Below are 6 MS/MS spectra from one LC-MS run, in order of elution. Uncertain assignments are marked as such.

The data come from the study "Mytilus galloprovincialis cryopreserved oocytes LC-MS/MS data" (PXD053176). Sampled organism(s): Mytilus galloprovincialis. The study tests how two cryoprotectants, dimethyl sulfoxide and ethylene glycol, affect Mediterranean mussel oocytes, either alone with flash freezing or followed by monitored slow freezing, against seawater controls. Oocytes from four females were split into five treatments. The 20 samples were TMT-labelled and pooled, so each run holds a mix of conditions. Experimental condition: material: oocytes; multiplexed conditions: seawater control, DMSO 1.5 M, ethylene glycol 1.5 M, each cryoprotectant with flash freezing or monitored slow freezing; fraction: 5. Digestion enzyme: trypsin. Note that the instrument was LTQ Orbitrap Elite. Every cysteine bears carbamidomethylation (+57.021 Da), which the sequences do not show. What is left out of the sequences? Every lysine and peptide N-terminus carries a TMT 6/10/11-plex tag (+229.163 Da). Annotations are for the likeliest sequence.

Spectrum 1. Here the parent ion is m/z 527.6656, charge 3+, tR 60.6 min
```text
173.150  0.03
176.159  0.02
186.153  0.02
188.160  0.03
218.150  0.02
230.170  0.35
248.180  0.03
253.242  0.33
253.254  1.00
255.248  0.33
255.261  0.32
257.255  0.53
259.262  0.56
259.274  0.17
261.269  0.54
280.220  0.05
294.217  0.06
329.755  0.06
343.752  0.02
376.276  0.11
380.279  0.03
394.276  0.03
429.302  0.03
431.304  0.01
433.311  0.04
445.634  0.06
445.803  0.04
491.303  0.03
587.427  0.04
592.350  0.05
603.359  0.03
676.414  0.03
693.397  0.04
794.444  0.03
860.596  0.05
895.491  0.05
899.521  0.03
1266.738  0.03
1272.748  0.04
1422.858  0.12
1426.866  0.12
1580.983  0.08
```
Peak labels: 376.28 y1 +K, 491.30 y2 +D, 592.35 y3 +T, 693.40 y4 +T, 794.44 y5 +T, 895.49 y6 +T, 587.43 b1 +K, 294.22 b1++, 343.75 b2++ +V, 394.28 b3++ +T, 603.36 b7++, 1580.98 precursor, 230.17 intact tag
Top candidate: KVTTTTDK, 0.90

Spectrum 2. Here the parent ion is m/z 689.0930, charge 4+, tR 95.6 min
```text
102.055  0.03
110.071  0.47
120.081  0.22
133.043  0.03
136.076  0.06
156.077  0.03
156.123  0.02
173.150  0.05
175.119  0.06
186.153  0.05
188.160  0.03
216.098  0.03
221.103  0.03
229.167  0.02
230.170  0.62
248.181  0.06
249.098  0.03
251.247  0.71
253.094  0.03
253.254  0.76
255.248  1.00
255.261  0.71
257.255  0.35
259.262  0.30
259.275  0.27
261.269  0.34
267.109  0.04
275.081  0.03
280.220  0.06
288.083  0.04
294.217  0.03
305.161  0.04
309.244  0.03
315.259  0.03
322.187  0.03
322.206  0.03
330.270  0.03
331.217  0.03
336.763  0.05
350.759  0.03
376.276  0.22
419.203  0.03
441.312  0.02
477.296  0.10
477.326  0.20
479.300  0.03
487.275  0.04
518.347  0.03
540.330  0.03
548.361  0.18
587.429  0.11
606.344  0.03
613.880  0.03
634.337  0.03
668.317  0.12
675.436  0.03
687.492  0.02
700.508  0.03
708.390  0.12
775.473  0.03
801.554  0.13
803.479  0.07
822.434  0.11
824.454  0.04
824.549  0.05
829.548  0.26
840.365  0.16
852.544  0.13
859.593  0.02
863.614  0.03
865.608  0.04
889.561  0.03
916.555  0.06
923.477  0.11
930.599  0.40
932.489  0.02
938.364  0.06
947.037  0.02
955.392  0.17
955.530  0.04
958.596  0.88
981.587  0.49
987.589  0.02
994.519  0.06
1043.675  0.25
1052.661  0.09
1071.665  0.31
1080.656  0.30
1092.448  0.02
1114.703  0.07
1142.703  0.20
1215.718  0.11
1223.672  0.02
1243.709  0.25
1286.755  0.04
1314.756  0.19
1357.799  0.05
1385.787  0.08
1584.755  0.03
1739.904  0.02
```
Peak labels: 175.12 y1 +R, 322.19 y2 +F, 668.32 y5 +MTN, 840.37 y7 +GD, 587.43 b1 +K, 294.22 b1++, 852.54 b3 +QH, 981.59 b4 +E, 1080.66 b5 +V, 1243.71 b6 +Y, 1314.76 b7 +A, 1385.79 b8 +A, 305.16 y2-NH3, 419.20 y3-NH3, 687.49 a2, 824.55 a3, 1052.66 a5, 1215.72 a6, 1286.76 a7, 1357.80 a8, 102.06 imm E, 110.07 imm H, 120.08 imm F, 136.08 imm Y, 230.17 intact tag
Top candidate: KQHEVYAAFEHNGDMTNFR picked at isotope +1, 0.80 or none of these, 0.20

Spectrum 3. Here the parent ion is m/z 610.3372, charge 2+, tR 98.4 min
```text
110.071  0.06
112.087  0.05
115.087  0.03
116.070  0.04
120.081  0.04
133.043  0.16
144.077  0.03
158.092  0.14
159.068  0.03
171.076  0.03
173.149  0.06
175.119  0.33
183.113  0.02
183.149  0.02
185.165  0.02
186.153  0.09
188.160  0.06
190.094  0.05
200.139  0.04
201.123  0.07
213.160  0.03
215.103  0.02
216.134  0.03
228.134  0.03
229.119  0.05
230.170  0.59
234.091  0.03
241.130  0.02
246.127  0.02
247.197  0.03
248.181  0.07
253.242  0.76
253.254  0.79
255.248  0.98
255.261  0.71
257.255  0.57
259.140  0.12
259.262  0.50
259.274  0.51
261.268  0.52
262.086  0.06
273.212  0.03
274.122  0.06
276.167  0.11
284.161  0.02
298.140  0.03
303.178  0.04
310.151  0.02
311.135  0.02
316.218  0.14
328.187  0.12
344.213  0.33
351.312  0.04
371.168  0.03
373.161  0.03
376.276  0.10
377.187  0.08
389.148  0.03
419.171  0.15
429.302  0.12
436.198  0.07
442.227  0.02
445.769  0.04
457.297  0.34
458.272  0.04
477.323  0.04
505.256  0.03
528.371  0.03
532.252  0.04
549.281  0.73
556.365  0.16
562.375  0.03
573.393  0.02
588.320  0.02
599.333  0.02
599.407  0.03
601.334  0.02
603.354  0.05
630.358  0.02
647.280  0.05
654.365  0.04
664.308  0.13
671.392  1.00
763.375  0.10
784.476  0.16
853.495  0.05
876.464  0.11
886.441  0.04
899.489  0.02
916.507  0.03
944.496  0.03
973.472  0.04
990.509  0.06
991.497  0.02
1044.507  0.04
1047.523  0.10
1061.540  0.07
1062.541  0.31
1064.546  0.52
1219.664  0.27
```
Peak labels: 175.12 y1 +R, 276.17 y2 +T, 436.20 y3 +C, 549.28 y4 +L, 664.31 y5 +D, 763.38 y6 +V, 876.46 y7 +L, 344.21 b1 +N, 457.30 b2 +L, 556.37 b3 +V, 671.39 b4 +D, 784.48 b5 +L, 158.09 y1-NH3, 259.14 y2-NH3, 419.17 y3-NH3, 532.25 y4-NH3, 647.28 y5-NH3, 654.37 b4-NH3, 316.22 a1, 429.30 a2, 528.37 a3, 601.33 precursor-H2O++, 1219.66 precursor, 328.19 internal-LVD, 389.15 internal-DLC, 112.09 imm R-NH3, 133.04 imm C(cam), 230.17 intact tag
Top candidate: NLVDLCTR, 0.99

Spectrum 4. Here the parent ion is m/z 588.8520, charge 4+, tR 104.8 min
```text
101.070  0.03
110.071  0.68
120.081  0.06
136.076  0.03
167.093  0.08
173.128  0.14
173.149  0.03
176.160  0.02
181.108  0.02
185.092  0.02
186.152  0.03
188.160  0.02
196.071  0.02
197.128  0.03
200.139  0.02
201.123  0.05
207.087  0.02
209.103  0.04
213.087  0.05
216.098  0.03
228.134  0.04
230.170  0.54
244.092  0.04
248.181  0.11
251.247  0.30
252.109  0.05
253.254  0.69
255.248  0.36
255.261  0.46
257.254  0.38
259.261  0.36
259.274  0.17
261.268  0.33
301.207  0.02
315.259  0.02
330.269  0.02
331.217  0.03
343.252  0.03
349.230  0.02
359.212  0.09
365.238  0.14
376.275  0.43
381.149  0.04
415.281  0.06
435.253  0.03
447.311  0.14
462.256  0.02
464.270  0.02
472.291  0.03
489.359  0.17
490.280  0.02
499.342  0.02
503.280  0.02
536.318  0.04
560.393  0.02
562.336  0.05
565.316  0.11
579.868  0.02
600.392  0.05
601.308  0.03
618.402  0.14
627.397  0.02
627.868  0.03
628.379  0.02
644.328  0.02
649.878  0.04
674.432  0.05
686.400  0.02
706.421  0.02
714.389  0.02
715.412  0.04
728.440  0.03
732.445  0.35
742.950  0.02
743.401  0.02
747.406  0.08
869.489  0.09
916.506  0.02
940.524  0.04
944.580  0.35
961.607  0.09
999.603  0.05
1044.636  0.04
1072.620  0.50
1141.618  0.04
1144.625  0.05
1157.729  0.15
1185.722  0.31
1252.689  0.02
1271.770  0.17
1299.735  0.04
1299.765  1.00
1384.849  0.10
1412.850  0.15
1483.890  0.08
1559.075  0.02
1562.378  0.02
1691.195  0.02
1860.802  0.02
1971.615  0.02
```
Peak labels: 376.28 y1 +K, 489.36 y2 +L, 618.40 y3 +E, 732.45 y4 +N, 435.25 y5++ +H, 359.21 b1 +E, 472.29 b2 +L, 415.28 b3++ +K, 944.58 b4 +D, 1185.72 b6 +QL, 1299.77 b7 +N, 1412.85 b8 +I, 1483.89 b9 +A, 600.39 y3-H2O, 715.41 y4-NH3, 462.26 y6-NH3++, 331.22 a1, 1157.73 a6, 1271.77 a7, 1384.85 a8, 181.11 internal-AH-CO, 200.14 internal-LN-CO, 209.10 internal-AH, 216.10 internal-DQ-CO, 228.13 internal-LN, 244.09 internal-DQ, 252.11 internal-HN, 381.15 internal-HNE, 101.07 imm Q, 110.07 imm H, 230.17 intact tag
Top candidate: ELKDQLNIAHNELK, 0.99

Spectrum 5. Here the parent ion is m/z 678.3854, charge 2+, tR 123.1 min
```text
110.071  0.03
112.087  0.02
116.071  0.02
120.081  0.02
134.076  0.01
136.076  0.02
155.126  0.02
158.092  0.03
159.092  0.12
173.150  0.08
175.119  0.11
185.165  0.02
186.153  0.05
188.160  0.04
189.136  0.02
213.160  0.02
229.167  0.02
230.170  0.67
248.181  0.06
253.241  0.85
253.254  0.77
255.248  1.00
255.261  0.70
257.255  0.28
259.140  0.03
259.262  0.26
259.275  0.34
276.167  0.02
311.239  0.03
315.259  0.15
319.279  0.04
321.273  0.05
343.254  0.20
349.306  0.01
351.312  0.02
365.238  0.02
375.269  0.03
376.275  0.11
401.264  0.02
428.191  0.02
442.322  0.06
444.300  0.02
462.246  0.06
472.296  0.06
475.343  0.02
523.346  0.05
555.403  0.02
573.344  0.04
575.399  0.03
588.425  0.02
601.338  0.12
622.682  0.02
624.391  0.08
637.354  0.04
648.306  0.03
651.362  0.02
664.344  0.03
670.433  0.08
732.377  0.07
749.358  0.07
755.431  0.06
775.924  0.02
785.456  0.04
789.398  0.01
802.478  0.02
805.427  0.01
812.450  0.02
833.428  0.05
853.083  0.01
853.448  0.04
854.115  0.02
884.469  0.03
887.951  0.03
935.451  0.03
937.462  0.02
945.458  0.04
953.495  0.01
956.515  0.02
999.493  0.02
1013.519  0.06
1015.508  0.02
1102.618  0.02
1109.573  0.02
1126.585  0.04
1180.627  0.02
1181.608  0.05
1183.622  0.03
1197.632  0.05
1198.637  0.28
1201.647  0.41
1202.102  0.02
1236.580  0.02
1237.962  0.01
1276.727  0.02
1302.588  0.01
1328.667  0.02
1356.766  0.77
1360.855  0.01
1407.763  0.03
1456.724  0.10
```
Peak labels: 376.28 y1 +K, 523.35 y2 +F, 624.39 y3 +T, 755.43 y4 +M, 884.47 y5 +E, 1013.52 y6 +E, 343.25 b1 +L, 472.30 b2 +E, 601.34 b3 +E, 732.38 b4 +M, 833.43 b5 +T, 315.26 a1, 444.30 a2, 573.34 a3, 805.43 a5, 120.08 imm F, 230.17 intact tag
Top candidate: LEEMTFK, 0.90

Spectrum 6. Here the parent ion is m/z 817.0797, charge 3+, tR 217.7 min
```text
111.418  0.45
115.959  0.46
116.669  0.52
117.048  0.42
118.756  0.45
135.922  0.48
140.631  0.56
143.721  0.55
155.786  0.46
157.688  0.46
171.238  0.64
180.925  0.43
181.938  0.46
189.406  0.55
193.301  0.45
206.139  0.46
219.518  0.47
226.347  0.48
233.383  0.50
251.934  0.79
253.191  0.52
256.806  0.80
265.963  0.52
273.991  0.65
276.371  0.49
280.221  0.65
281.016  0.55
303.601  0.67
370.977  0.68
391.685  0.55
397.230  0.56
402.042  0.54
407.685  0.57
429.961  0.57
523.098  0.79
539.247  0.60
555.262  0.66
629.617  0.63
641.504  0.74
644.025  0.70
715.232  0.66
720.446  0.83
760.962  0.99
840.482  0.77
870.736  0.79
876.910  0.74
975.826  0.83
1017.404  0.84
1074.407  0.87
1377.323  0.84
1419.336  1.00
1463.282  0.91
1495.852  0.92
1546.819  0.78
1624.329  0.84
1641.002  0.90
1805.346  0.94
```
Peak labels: -
Top candidate: not identified